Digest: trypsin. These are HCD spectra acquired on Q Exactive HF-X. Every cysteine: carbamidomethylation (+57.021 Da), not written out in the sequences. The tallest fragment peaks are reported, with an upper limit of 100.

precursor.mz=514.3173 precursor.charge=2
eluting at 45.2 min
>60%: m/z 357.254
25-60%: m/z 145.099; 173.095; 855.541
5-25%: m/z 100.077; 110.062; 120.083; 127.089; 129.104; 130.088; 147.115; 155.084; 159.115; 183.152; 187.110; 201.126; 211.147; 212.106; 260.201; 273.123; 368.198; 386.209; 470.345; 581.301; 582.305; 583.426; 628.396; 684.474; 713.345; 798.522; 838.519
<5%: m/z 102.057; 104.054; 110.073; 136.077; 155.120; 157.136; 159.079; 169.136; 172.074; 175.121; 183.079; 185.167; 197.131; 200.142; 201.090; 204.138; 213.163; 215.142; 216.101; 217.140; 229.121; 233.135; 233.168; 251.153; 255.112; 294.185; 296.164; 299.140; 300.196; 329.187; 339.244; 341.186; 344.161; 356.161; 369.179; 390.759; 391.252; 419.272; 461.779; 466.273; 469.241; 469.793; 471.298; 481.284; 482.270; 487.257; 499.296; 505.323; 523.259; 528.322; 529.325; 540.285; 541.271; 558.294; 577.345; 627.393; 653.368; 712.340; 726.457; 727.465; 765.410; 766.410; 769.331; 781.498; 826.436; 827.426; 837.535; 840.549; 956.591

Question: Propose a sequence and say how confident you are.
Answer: ATGNTLIPLK
Probability: 99%

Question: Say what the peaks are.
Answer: y1 147.115, y2 260.201, y3 357.254, y4 470.345, y5 583.426, y6 684.474, y7 798.522, y8 855.541, y9 956.591, b2 173.095, b4 344.161, b6 558.294, y1-H2O 129.104, y1-NH3 130.088, y3-H2O 339.244, y7-NH3 781.498, y7-H2O++ 390.759, y7-NH3++ 391.252, y8-H2O 837.535, y8-NH3 838.519, y8-H2O++ 419.272, y9-H2O++ 469.793, b2-H2O 155.084, b3-H2O 212.106, b6-H2O 540.285, b6-NH3 541.271, b7-H2O 653.368, a2 145.099, TG internal 159.079, GN internal 172.074, IP-CO internal 183.152, TL-H2O internal 197.131, IP internal 211.147, TL internal 215.142, NT internal 216.101, TGN-H2O internal 255.112, TGN internal 273.123, NTL internal 329.187, GNTL internal 386.209
Probably mixed in: SVIVVGPNLK/2 at m/z 513.33, with b2 187.110, b3 300.196, y4 471.298, y5 528.322, y6 627.393, y7 726.457